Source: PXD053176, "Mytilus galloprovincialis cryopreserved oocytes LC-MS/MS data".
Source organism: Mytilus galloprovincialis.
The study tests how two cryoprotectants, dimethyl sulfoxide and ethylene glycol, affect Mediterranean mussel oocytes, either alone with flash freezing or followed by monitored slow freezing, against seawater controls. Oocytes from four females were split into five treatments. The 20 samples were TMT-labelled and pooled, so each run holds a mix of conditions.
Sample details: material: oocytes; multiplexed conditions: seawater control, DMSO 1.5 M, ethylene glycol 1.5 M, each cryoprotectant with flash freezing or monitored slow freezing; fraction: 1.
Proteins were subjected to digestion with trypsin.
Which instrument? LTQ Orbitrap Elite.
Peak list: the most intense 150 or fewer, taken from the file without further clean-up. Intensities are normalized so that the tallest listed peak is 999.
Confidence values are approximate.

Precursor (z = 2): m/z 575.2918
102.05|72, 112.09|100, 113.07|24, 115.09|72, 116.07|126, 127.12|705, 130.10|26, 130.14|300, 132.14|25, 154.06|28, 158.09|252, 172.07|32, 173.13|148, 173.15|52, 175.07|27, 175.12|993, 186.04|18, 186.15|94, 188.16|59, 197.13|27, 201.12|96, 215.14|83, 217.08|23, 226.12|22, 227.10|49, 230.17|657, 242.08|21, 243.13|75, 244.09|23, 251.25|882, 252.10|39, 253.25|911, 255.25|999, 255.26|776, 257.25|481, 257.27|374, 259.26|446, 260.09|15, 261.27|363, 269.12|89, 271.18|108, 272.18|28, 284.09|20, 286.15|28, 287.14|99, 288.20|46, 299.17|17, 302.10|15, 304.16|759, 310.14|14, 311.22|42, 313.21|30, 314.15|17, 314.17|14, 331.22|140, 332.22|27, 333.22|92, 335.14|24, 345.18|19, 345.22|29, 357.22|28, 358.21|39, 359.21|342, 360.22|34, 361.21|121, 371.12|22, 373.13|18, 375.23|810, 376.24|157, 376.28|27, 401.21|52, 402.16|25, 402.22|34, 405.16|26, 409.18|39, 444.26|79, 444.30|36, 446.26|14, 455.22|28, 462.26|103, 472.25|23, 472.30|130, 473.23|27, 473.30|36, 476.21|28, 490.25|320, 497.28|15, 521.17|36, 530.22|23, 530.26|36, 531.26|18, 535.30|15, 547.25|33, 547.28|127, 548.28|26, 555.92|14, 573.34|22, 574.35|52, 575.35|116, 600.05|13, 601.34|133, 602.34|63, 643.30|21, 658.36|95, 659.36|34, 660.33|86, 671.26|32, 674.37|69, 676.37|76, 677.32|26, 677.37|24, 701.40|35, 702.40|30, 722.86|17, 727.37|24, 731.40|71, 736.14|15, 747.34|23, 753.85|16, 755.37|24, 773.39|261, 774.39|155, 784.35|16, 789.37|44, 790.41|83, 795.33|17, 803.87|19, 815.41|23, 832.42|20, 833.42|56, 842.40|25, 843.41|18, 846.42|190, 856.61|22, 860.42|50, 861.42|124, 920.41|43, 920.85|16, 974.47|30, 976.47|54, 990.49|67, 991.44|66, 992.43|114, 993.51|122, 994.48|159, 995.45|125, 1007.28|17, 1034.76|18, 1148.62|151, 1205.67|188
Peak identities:
| m/z | ion |
|---|---|
| 102.05 | imm. E |
| 112.09 | imm. R-NH3 |
| 127.12 | tag reporter |
| 130.14 | tag reporter |
| 158.09 | y1-NH3 |
| 175.12 | y1 |
| 230.17 | intact tag |
| 244.09 | int AGD |
| 284.09 | int GDE-H2O |
| 286.15 | y2-H2O |
| 287.14 | y2-NH3 |
| 302.10 | int GDE |
| 304.16 | y2 |
| 314.17 | int ELA |
| 333.22 | a1 |
| 361.21 | b1 |
| 373.13 | int AGDE |
| 402.16 | y3-NH3 |
| 462.26 | a2 |
| 476.21 | y4 |
| 490.25 | b2 |
| 530.22 | y5-NH3 |
| 547.25 | y5 |
| 643.30 | y6-NH3 |
| 660.33 | y6 |
| 674.37 | b4 |
| 731.40 | b5 |
| 789.37 | y7 |
| 846.42 | b6 |
First choice: (tmt)-MELAGDER, 0.99
Chemical formula: C44[13C]4H81N12[15N]O17S; Calculated monoisotopic mass: 1148.5699 Da; Mass error: -0.7 ppm; Intensity explained: 30%; Bonds covered: 7 of 7; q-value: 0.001; Protein: Phosphatidylinositol glycan, class T (MGAL_10B077794, A0A8B6EAI8); Protein positions: 77-84; Order not fixed by the main ion series: none